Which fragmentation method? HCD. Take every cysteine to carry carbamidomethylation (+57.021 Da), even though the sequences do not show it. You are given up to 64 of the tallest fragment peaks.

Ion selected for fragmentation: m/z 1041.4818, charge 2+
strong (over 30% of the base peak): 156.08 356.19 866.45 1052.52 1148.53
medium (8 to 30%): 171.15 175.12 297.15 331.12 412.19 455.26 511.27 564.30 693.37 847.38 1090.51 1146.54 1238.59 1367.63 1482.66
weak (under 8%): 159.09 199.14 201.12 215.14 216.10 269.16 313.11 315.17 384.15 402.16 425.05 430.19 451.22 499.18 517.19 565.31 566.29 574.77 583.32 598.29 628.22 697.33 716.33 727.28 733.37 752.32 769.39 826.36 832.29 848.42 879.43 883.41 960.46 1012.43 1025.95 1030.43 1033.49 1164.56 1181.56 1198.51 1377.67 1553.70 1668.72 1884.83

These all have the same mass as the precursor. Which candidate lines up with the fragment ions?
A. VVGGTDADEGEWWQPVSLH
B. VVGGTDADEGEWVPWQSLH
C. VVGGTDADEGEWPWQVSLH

C. How many b and y ions does each candidate match? 14 for A, 13 for B and 16 for C.

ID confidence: secure, 99%
Peak annotations:
156.08: y1
159.09: Imm-W
171.15: a2
199.14: b2
201.12: SL internal
216.10: GGT internal
269.16: y2
297.15: QVS-H2O internal
315.17: QVS internal
331.12: GGTD internal
356.19: y3
412.19: PWQ internal
455.26: y4
511.27: PWQV internal
565.31: y5-H2O
566.29: y5-NH3
583.32: y5
598.29: PWQVS internal
769.39: y6
826.36: b9-H2O
866.45: y7
1012.43: b11-H2O
1030.43: b11
1052.52: y8
1181.56: y9
1198.51: b12-H2O
1238.59: y10
1367.63: y11
1482.66: y12
1553.70: y13
1668.72: y14